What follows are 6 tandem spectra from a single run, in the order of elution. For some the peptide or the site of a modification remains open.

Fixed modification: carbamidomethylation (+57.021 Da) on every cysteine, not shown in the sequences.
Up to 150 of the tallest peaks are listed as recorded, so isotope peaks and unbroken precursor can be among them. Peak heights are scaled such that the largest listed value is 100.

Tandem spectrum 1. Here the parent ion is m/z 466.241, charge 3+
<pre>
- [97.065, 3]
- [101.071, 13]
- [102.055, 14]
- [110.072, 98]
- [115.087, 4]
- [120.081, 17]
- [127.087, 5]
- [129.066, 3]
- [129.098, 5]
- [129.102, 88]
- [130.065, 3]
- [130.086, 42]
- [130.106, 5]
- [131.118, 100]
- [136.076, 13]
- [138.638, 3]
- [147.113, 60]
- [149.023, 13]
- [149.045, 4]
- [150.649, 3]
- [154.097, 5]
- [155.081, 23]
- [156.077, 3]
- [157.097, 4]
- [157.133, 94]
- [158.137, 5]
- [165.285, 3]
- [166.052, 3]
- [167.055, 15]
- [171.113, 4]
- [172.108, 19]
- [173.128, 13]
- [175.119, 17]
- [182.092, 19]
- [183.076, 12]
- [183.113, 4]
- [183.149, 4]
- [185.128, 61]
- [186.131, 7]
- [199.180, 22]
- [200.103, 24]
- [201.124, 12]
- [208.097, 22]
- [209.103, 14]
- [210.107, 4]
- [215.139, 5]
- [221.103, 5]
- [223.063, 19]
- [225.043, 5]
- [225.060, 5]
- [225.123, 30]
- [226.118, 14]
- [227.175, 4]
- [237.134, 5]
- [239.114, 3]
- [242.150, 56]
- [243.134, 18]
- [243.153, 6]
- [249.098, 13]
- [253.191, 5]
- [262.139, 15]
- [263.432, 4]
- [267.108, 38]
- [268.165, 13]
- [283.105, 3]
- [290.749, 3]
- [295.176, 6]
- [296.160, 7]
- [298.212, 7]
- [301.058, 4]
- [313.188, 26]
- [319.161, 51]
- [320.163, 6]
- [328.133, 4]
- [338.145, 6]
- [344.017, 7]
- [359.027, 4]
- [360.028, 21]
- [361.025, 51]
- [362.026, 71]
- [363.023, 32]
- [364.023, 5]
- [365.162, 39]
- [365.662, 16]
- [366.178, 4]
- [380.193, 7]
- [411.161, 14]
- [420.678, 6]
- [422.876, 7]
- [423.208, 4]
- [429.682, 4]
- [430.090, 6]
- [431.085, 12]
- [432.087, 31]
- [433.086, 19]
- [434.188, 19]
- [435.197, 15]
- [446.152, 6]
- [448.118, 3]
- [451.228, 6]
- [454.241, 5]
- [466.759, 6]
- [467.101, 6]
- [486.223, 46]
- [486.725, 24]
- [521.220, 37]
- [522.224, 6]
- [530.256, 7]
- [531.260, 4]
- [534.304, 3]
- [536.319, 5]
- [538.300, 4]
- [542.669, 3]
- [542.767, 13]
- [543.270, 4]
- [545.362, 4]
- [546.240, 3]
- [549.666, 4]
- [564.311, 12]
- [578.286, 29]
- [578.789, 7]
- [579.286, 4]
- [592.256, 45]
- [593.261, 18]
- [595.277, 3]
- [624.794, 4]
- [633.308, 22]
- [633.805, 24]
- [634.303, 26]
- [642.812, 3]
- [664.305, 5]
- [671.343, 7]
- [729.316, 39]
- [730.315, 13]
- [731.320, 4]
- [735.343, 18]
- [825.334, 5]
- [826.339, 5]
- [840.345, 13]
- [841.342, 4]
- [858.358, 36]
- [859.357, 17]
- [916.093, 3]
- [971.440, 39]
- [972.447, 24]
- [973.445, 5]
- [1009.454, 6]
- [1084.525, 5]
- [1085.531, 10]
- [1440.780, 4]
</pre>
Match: IQAIIEHASN(+0.98)GDK (prob. 0.99)
Theoretical neutral mass: 1395.6994 Da; Share of listed intensity explained: 49%; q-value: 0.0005; Source protein: ABC transporter, solute-binding protein (msmE, C7G6G6); Protein positions: 451-463
Identified fragments: 101.071 [imm Q], 102.055 [imm E], 110.072 [imm H], 129.102 [y1-H2O], 130.086 [y1-NH3], 130.106 [y1-H2O M+1], 147.113 [y1], 225.123 [b2-NH3], 242.150 [b2], 243.153 [b2 M+1], 262.139 [y2], 295.176 [b3-H2O], 296.160 [b3-NH3], 298.212 [internal AII], 313.188 [b3], 319.161 [y3], 320.163 [y3 M+1], 338.145 [internal EHA], 365.162 [y7 2+], 365.662 [y7 2+ M+1], 380.193 [internal IEH], 411.161 [internal HASN(+0.98)], 420.678 [y8-H2O 2+], 429.682 [y8 2+], 434.188 [y4], 451.228 [internal IEHA], 486.223 [y9 2+], 486.725 [y9 2+ M+1], 521.220 [y5], 522.224 [y5 M+1], 542.767 [y10 2+], 543.270 [y10 2+ M+1], 578.286 [y11 2+], 578.789 [y11 2+ M+1], 579.286 [y11 2+ M+2], 592.256 [y6], 593.261 [y6 M+1], 633.308 [y12-H2O 2+], 633.805 [y12-NH3 2+], 634.303 [y12-NH3 2+ M+1], 729.316 [y7], 730.315 [y7 M+1], 731.320 [y7 M+2], 840.345 [y8-H2O], 841.342 [y8-H2O M+1], 858.358 [y8], 859.357 [y8 M+1], 971.440 [y9], 972.447 [y9 M+1], 973.445 [y9 M+2], 1084.525 [y10]

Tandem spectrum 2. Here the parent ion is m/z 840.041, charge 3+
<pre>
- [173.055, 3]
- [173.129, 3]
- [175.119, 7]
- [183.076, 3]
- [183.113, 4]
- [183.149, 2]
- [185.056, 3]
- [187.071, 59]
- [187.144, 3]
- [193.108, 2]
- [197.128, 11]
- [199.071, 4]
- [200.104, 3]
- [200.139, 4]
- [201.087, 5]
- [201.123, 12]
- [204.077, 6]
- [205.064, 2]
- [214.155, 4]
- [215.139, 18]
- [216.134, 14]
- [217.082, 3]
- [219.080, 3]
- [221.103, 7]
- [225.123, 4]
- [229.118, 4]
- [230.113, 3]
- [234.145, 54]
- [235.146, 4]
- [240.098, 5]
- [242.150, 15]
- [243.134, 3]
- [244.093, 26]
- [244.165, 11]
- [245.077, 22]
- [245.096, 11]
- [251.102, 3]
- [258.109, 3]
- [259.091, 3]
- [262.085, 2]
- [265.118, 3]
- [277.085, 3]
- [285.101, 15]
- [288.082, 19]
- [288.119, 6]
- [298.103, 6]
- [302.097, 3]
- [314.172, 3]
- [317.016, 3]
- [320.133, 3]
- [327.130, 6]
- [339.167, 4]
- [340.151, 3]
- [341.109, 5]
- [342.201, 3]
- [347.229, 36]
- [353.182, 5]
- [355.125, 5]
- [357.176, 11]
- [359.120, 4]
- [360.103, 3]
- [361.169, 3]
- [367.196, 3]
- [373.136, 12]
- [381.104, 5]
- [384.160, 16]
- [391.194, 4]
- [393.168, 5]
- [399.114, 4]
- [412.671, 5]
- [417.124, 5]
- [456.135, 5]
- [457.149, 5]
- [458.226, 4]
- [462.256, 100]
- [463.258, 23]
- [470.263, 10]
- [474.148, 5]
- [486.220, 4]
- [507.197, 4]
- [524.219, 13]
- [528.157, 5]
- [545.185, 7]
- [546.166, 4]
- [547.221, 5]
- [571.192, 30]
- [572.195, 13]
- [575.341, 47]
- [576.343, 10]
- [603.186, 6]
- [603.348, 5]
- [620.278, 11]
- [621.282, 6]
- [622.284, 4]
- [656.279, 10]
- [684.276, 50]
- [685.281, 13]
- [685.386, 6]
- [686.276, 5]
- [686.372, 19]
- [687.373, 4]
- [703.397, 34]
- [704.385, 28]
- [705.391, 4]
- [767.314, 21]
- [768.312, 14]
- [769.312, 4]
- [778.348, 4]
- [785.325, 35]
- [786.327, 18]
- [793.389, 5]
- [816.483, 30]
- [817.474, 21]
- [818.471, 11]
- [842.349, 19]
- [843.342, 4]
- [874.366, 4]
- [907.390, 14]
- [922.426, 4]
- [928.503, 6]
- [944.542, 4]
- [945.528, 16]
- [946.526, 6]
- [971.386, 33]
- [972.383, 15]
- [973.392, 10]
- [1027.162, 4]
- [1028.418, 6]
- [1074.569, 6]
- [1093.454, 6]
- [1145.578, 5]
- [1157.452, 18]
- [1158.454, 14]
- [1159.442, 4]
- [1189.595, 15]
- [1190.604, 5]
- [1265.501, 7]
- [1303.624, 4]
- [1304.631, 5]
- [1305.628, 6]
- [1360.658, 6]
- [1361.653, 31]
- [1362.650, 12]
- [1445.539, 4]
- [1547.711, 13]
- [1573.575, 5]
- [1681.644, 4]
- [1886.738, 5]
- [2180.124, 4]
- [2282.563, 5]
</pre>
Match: HM(+15.99)GDNLTGEGEGDDEQ(+0.98)IQIDLSK (prob. 0.85) / HM(+15.99)GDNLTGEGEGDDEQIQ(+0.98)IDLSK (prob. 0.10)
These differ only in where the modification sits.
Theoretical neutral mass: 2517.0813 Da; Share of listed intensity explained: 78%; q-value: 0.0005; Source protein: Bacterial stress protein (yceD_2, C7G892); Protein positions: 76-98
Identified fragments for the first candidate: 173.055 [internal GD], 173.129 [internal LS-CO], 183.113 [internal LS-H2O], 187.071 [internal GE], 187.144 [internal LT-CO], 197.128 [internal LT-H2O], 201.123 [internal LS], 205.064 [internal M(+15.99)G], 214.155 [internal IQ-CO], 215.139 [internal LT], 216.134 [y2-H2O], 217.082 [internal DE-CO], 221.103 [b2-CH4SO], 229.118 [internal ID], 234.145 [y2], 235.146 [y2 M+1], 242.150 [internal IQ], 243.134 [internal Q(+0.98)I], 244.093 [internal GEG], 245.077 [internal DE], 245.096 [internal GEG M+1], 259.091 [internal EQ(+0.98)], 285.101 [b2], 288.082 [internal GDD], 288.119 [internal TGE], 302.097 [internal EGD], 342.201 [internal IDL], 347.229 [y3], 357.176 [internal QID], 359.120 [internal GEGD], 360.103 [internal DDE], 373.136 [internal GEGE], 384.160 [b7-H2O 2+], 393.168 [b7 2+], 412.671 [b8-H2O 2+], 417.124 [internal EGDD], 457.149 [b4], 462.256 [y4], 463.258 [y4 M+1], 470.263 [internal IQID], 507.197 [b5-CH4SO], 571.192 [b5], 572.195 [b5 M+1], 575.341 [y5], 576.343 [y5 M+1], 620.278 [b6-CH4SO], 621.282 [b6-CH4SO M+1], 622.284 [b6-CH4SO M+2], 656.279 [a6], 684.276 [b6], 685.281 [b6 M+1], 685.386 [y6-H2O], 686.372 [y6-NH3], 687.373 [y6-NH3 M+1], 703.397 [y6], 767.314 [b7-H2O], 768.312 [b7-H2O M+1], 769.312 [b7-H2O M+2], 778.348 [b8-CH4SO], 785.325 [b7], 786.327 [b7 M+1], 816.483 [y7], 842.349 [b8], 907.390 [b9-CH4SO], 928.503 [y8-NH3], 945.528 [y8], 946.526 [y8 M+1], 971.386 [b9], 972.383 [b9 M+1], 973.392 [b9 M+2], 1028.418 [b10], 1074.569 [y9], 1093.454 [b11-CH4SO], 1157.452 [b11], 1158.454 [b11 M+1], 1189.595 [y10], 1190.604 [y10 M+1], 1265.501 [b13-CH4SO], 1304.631 [y11], 1305.628 [y11 M+1], 1361.653 [y12], 1362.650 [y12 M+1], 1547.711 [y14], 1573.575 [b15]

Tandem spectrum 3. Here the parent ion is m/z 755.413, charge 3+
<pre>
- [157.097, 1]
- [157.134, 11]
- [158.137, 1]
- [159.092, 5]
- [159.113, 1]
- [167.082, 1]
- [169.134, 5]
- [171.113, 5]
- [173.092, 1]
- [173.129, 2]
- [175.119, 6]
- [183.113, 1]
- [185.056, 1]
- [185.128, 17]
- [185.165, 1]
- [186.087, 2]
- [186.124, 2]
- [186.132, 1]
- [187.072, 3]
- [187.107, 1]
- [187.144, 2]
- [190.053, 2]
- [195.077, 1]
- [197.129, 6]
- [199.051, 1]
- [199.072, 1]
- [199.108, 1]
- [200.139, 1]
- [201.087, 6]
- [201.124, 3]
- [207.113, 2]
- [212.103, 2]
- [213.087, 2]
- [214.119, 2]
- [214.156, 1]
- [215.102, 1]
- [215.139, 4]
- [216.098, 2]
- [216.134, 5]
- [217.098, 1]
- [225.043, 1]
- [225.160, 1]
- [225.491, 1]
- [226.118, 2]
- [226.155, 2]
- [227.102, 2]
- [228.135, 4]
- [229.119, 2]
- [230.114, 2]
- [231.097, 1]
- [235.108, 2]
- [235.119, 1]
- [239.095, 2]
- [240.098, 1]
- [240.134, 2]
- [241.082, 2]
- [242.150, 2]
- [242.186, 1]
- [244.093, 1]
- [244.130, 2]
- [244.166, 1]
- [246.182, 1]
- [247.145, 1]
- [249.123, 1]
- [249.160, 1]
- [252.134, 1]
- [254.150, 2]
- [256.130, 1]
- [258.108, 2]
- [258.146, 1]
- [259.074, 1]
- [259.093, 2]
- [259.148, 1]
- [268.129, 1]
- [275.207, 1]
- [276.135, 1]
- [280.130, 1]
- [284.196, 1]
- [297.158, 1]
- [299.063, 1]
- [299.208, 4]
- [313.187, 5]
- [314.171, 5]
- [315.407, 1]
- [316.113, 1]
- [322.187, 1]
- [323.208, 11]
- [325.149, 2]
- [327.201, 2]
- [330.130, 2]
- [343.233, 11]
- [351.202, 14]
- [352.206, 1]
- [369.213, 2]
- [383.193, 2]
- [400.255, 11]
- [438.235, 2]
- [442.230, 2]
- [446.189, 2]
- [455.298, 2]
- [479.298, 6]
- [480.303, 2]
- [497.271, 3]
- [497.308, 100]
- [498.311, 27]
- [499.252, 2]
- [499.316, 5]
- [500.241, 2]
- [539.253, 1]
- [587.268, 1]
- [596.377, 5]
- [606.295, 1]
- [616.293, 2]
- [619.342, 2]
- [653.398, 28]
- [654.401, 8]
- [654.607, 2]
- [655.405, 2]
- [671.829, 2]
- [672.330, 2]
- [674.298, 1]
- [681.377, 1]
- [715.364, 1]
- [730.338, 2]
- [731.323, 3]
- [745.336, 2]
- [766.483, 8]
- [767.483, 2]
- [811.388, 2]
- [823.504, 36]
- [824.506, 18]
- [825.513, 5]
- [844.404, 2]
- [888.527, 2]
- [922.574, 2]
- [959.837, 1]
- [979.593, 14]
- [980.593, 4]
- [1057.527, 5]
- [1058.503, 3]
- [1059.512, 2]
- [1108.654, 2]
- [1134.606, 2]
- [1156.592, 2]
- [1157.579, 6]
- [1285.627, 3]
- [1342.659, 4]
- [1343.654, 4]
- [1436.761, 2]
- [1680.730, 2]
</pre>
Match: LAQEGISKDDVQ(+0.98)GVGIGVPGPVK (prob. 0.80)
Identified fragments: 157.097 [internal GV], 157.134 [a2], 158.137 [a2 M+1], 169.134 [internal VP-CO], 171.113 [internal GI], 173.129 [internal IS-CO], 183.113 [internal IS-H2O], 185.128 [b2], 187.072 [internal EG], 187.107 [internal DV-CO], 197.129 [internal VP], 201.124 [internal IS], 214.119 [internal GVG], 215.102 [internal DV], 216.134 [internal SK], 228.135 [internal GIG], 229.119 [internal VQ(+0.98)], 230.114 [internal QE-CO], 240.098 [internal QE-H2O], 240.134 [internal GIS-H2O], 244.130 [internal KD], 246.182 [y2], 249.160 [y5 2+], 252.134 [internal PGP], 254.150 [internal GVP], 258.108 [internal QE], 258.146 [internal GIS], 313.187 [b3], 327.201 [y7 2+], 330.130 [internal DDV], 343.233 [y3], 351.202 [internal VPGP], 352.206 [internal VPGP M+1], 400.255 [y4], 442.230 [b4], 446.189 [internal SKDD], 497.308 [y5], 498.311 [y5 M+1], 499.252 [b5], 499.316 [y5 M+2], 596.377 [y6], 653.398 [y7], 654.401 [y7 M+1], 655.405 [y7 M+2], 671.829 [b13 2+], 672.330 [b13 2+ M+1], 766.483 [y8], 767.483 [y8 M+1], 823.504 [y9], 824.506 [y9 M+1], 825.513 [y9 M+2], 922.574 [y10], 979.593 [y11], 980.593 [y11 M+1], 1057.527 [b10], 1156.592 [b11], 1285.627 [b12], 1342.659 [b13], 1343.654 [b13 M+1]

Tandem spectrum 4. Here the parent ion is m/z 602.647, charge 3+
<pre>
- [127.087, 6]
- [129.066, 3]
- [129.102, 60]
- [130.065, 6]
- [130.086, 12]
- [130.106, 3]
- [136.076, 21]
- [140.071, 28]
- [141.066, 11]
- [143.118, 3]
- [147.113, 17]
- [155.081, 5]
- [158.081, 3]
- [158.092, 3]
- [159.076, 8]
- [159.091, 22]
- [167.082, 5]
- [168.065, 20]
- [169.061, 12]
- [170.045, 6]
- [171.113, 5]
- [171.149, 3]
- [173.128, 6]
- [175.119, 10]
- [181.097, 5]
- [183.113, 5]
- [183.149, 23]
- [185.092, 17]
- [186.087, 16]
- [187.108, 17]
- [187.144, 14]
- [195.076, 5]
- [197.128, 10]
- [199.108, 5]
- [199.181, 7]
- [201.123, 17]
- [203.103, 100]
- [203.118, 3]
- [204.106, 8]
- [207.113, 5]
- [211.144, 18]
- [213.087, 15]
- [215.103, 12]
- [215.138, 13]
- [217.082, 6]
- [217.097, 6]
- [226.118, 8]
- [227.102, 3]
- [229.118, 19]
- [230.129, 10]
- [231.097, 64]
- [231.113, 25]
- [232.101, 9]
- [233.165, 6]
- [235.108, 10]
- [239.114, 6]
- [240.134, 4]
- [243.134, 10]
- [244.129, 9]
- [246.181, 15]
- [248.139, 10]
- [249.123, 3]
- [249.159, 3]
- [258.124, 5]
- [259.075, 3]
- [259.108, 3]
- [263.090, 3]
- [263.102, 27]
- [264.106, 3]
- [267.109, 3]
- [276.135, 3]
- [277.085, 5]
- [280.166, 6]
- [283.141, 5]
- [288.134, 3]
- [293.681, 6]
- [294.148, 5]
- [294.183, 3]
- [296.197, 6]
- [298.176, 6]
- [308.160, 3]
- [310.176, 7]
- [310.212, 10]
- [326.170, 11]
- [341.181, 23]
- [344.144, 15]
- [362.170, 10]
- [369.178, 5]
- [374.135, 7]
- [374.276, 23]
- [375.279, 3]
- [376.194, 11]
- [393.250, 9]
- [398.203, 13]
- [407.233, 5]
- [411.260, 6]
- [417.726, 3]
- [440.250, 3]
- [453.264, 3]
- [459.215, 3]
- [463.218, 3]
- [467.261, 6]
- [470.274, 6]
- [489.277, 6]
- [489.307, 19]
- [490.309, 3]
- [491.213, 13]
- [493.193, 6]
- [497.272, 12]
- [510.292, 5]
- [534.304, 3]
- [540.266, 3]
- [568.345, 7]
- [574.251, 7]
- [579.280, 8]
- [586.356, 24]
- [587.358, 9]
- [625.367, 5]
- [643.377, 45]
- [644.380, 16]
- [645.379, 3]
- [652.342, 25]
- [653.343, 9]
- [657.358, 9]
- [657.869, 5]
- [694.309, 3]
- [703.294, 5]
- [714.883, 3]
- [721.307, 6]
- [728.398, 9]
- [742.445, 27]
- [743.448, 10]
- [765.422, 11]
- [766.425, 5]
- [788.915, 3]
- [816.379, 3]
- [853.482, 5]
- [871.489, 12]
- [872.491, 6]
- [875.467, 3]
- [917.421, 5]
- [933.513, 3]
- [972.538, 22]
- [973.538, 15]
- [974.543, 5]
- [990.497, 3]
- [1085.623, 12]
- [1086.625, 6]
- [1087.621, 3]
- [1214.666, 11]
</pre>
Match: TEFDVELTEVGPN(+0.98)KVK (prob. 0.98)
Theoretical neutral mass: 1804.9095 Da; Share of listed intensity explained: 46%; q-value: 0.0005; Source protein: Large ribosomal subunit protein bL12 (rplL, C7G6S2); Protein positions: 57-72
Identified fragments: 129.102 [y1-H2O], 130.086 [y1-NH3], 130.106 [y1-H2O M+1], 147.113 [y1], 203.103 [a2], 204.106 [a2 M+1], 213.087 [b2-H2O], 231.097 [b2], 232.101 [b2 M+1], 246.181 [y2], 293.681 [y5 2+], 294.183 [y5 2+ M+1], 341.181 [internal PN(+0.98)K], 344.144 [internal DVE], 362.170 [internal FDV], 369.178 [internal VGPN(+0.98)], 374.276 [y3], 375.279 [y3 M+1], 398.203 [internal GPN(+0.98)K], 440.250 [internal PN(+0.98)KV], 489.307 [y4], 490.309 [y4 M+1], 491.213 [internal EFDV], 493.193 [b4], 534.304 [y10-H2O 2+], 574.251 [b5-H2O], 586.356 [y5], 587.358 [y5 M+1], 643.377 [y6], 644.380 [y6 M+1], 645.379 [y6 M+2], 703.294 [b6-H2O], 714.883 [y13 2+], 721.307 [b6], 742.445 [y7], 743.448 [y7 M+1], 816.379 [b7-H2O], 853.482 [y8-H2O], 871.489 [y8], 872.491 [y8 M+1], 917.421 [b8-H2O], 972.538 [y9], 973.538 [y9 M+1], 974.543 [y9 M+2], 1085.623 [y10], 1086.625 [y10 M+1], 1087.621 [y10 M+2], 1214.666 [y11]

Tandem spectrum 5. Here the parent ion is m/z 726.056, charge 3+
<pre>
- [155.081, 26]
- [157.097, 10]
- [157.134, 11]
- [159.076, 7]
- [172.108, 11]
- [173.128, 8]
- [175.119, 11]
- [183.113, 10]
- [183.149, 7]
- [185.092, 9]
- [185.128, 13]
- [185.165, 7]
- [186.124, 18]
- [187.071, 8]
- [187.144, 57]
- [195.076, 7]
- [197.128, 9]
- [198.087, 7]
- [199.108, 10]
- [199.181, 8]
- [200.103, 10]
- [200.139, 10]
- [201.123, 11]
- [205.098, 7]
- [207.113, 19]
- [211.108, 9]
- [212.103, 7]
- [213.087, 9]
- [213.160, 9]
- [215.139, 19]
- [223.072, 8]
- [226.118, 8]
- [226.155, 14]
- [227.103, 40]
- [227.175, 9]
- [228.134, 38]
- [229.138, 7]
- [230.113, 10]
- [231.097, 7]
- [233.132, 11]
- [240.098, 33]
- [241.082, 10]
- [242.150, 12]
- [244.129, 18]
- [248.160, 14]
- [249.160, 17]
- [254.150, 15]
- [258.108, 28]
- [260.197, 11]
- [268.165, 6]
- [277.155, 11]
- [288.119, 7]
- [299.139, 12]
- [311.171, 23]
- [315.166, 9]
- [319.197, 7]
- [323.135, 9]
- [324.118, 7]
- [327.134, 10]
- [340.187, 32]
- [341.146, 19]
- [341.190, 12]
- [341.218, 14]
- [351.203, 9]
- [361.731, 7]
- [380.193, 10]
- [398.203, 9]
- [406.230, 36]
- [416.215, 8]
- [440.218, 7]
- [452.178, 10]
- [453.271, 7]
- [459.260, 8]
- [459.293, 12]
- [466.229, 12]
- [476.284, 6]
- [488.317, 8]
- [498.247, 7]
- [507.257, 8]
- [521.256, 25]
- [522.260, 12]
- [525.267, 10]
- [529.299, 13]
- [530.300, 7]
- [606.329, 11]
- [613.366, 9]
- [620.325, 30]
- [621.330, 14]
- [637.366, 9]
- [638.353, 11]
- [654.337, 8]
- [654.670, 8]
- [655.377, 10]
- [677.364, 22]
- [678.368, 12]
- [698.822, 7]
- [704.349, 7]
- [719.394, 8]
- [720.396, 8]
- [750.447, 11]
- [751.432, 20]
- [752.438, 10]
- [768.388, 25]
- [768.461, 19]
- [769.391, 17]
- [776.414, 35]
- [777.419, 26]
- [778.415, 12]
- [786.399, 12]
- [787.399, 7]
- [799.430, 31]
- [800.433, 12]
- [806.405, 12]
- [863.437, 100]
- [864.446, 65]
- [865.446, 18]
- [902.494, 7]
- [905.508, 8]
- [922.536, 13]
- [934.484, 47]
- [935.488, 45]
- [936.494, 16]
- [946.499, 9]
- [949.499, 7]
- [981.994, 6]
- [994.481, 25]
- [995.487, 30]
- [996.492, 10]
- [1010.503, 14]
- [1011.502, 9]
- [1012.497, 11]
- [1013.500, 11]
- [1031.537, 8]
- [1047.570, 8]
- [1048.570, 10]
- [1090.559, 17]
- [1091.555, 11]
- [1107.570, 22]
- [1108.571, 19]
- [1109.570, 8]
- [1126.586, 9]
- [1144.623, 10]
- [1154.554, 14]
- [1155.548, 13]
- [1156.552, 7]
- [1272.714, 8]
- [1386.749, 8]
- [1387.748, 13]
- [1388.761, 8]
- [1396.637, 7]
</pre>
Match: QADKVILPGVGSFGEAM(+15.99)AQLK via the M+1 peak (prob. 0.99)
Theoretical neutral mass: 2174.1405 Da; Share of listed intensity explained: 36%; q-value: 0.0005; Source protein: Imidazole glycerol phosphate synthase subunit HisH (hisH, C7G6V7); Protein positions: 37-57
Identified fragments: 172.108 [a2], 200.103 [b2], 226.118 [internal VGS-H2O], 240.098 [internal GEA-H2O], 244.129 [internal VGS], 254.150 [internal PGV], 258.108 [internal GEA], 260.197 [y2], 268.165 [internal LPG], 311.171 [internal PGVG], 315.166 [internal ADK], 398.203 [internal PGVGS], 459.293 [y4], 525.267 [b5-NH3], 606.329 [y5], 613.366 [y6-CH4SO], 637.366 [b6-H2O], 638.353 [b6-NH3], 655.377 [b6], 677.364 [y6], 678.368 [y6 M+1], 704.349 [y14 2+], 750.447 [b7-H2O], 751.432 [b7-NH3], 752.438 [b7-NH3 M+1], 768.461 [b7], 776.414 [b16-H2O 2+], 799.430 [y8-CH4SO], 800.433 [y8-CH4SO M+1], 806.405 [y7], 863.437 [y8], 864.446 [y8 M+1], 865.446 [y8 M+2], 905.508 [b9-NH3], 922.536 [b9], 946.499 [y9-CH4SO], 1010.503 [y9], 1011.502 [y9 M+1], 1012.497 [y9 M+2], 1013.500 [y9 M+3], 1090.559 [y11-CH4SO], 1091.555 [y11-CH4SO M+1], 1154.554 [y11], 1155.548 [y11 M+1], 1156.552 [y11 M+2]

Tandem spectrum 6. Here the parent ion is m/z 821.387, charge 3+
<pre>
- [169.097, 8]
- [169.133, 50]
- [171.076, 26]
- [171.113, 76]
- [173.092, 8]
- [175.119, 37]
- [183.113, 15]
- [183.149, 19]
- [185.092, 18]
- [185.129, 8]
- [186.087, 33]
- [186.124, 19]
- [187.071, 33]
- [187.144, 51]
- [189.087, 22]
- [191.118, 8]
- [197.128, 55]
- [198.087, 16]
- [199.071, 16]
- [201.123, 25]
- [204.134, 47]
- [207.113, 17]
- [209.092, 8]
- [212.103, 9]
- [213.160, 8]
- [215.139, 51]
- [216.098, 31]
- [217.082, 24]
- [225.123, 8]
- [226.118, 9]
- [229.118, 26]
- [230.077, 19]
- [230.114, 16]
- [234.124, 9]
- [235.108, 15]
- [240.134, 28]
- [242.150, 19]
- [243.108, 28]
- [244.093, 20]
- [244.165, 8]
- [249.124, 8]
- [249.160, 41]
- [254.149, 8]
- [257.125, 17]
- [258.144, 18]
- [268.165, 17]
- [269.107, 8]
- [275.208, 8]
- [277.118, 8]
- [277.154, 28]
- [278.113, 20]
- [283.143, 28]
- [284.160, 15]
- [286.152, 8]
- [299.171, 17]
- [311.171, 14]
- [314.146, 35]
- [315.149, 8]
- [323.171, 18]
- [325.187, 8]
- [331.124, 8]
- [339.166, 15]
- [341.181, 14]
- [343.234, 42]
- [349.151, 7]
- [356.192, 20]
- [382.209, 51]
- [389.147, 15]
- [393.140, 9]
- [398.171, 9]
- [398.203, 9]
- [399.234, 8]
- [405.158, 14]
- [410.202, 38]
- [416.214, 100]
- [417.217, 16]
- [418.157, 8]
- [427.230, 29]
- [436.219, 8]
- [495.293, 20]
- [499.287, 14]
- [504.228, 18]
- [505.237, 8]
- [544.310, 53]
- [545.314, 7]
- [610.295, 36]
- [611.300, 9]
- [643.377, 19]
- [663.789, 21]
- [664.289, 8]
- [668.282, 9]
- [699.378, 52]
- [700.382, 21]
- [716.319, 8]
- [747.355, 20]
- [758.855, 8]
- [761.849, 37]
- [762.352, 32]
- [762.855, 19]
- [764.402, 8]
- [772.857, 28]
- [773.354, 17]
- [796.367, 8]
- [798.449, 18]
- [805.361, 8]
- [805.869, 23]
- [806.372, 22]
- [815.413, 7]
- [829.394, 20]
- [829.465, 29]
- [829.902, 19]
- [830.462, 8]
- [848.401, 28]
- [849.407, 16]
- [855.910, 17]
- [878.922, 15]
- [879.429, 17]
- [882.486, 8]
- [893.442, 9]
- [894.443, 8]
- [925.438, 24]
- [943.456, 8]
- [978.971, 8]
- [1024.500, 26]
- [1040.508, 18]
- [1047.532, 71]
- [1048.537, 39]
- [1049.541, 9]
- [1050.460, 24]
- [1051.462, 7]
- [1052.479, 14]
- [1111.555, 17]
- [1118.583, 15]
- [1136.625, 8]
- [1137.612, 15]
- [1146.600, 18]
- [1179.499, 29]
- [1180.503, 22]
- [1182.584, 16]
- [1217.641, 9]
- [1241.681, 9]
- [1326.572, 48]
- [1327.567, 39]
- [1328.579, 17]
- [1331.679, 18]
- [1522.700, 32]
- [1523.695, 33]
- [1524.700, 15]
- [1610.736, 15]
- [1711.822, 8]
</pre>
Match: GLSTNDYSEYNAVSMWVKPDGK via the M+1 peak (prob. 0.90) / GLSTN(+0.98)DYSEYNAVSMWVKPDGK (prob. 0.05)
A deamidated peptide is hard to tell from a heavier isotope of the unmodified one.
Theoretical neutral mass: 2460.1267 Da; Share of listed intensity explained: 22%; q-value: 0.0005
Identified fragments for the first candidate: 171.113 [b2], 186.124 [y2-H2O], 204.134 [y2], 240.134 [b3-H2O], 258.144 [b3], 331.124 [internal TND], 341.181 [b4-H2O], 349.151 [internal YNA], 393.140 [internal NDY], 398.203 [y4-H2O], 405.158 [internal SMW], 416.214 [y4], 417.217 [y4 M+1], 418.157 [internal STND], 504.228 [internal VSMW], 544.310 [y5], 545.314 [y5 M+1], 643.377 [y6], 829.465 [y7], 830.462 [y7 M+1], 855.910 [y15 2+], 1047.532 [y9], 1048.537 [y9 M+1], 1049.541 [y9 M+2], 1146.600 [y10], 1217.641 [y11], 1331.679 [y12]

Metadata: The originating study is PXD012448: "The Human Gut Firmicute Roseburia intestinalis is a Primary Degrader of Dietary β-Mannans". This sample is of Roseburia intestinalis L1-82 origin. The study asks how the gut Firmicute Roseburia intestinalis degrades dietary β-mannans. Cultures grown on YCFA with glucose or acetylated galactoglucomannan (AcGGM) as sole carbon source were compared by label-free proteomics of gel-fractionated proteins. Conditions of this sample: strain: L1-82; genome: PRJNA30005; medium: YCFA with 0.5% acetylated galactoglucomannan; time: mid-exponential phase. Digestion was done with trypsin. The instrument was Q Exactive, and the fragmentation method was HCD.